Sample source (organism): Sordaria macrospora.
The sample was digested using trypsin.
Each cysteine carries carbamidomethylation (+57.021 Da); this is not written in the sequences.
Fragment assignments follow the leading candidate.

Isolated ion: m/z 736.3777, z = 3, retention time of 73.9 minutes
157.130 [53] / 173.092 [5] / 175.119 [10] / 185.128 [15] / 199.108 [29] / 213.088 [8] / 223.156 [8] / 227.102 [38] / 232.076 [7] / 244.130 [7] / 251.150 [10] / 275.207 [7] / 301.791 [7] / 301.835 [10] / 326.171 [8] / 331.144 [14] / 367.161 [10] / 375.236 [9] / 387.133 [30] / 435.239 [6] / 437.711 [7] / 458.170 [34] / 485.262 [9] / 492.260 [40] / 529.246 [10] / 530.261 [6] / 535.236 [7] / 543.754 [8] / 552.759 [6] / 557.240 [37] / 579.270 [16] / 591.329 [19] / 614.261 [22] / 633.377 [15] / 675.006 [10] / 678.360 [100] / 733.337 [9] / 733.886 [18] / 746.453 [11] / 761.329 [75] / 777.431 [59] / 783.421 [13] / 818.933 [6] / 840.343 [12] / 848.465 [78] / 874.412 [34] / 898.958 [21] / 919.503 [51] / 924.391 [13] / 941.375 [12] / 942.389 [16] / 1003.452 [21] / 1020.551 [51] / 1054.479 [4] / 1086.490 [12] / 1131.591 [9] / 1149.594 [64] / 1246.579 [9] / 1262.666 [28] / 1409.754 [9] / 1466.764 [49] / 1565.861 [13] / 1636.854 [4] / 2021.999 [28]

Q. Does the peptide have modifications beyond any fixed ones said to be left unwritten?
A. No.

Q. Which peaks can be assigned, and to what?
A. y2 +KK = 275.207; y3 +C = 435.239; y4 +G = 492.260; y5 +V = 591.329; y6 +S = 678.360; y7 +V = 777.431; y8 +A = 848.465; y9 +A = 919.503; y10 +T = 1020.551; y11 +E = 1149.594; y12 +I = 1262.666; y13 +F = 1409.754; y14 +G = 1466.764; y14++ = 733.886; y15++ +V = 783.421; y16++ +A = 818.933; y17++ +C = 898.958; y19+++ +PE = 675.006; b2 +AI = 185.128; y11-H2O = 1131.591; internal TA = 173.092; internal PE-CO = 199.108; internal PE = 227.102; internal CA = 232.076; internal TAA = 244.130; internal CAV = 331.144; internal PEC = 387.133; internal PECA = 458.170; internal PECAV = 557.240; internal PECAVG = 614.261

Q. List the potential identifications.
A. AIPECAVGFIETAAVSVGCKK - very strong